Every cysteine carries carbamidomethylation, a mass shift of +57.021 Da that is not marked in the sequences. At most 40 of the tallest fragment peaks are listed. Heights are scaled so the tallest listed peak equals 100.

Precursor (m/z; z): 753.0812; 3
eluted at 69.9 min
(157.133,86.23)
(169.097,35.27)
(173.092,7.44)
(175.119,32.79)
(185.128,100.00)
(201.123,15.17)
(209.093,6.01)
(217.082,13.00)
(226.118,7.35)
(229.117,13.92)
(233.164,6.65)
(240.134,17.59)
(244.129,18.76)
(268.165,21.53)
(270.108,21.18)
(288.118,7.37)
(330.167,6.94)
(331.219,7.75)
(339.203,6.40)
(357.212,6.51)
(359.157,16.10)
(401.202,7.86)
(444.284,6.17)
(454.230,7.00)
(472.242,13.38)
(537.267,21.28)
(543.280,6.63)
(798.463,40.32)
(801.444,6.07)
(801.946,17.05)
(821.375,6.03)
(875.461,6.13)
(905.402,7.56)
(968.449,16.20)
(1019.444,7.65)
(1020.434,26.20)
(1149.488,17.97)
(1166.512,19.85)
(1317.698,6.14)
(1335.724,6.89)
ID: ALLDTAAPAVPLGGPDLPQERR
How sure: uncertain, 60%
Labelled peaks:
| m/z | ion |
|---|---|
| 157.133 | a2 |
| 175.119 | y1 |
| 185.128 | b2 |
| 226.118 | int(TAA-H2O) |
| 240.134 | int(AAP) |
| 244.129 | int(TAA) |
| 268.165 | int(PAV) |
| 270.108 | int(GPD) |
| 288.118 | int(DTA) |
| 330.167 | int(LDT) |
| 331.219 | y2 |
| 339.203 | int(LPQ) |
| 359.157 | int(DTAA) |
| 401.202 | int(LDTA) |
| 454.230 | int(DLPQ) |
| 537.267 | int(PLGGPD) |
| 798.463 | y6 |
| 801.444 | y15(2+) |
| 1317.698 | y12-NH3 |

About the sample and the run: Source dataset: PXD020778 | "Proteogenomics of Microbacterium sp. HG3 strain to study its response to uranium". The material is from Microbacterium sp. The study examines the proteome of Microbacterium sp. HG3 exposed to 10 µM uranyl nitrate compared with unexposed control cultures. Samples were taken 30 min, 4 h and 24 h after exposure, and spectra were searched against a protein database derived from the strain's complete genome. Proteins were separated by SDS-PAGE, gel bands were excised and digested with trypsin, and peptides were analysed by nanoLC-MS/MS with a 180-min gradient on a Q Exactive HF. The sample: strain: HG3. Protein digestion was performed with trypsin. Spectra were acquired on Q Exactive HF.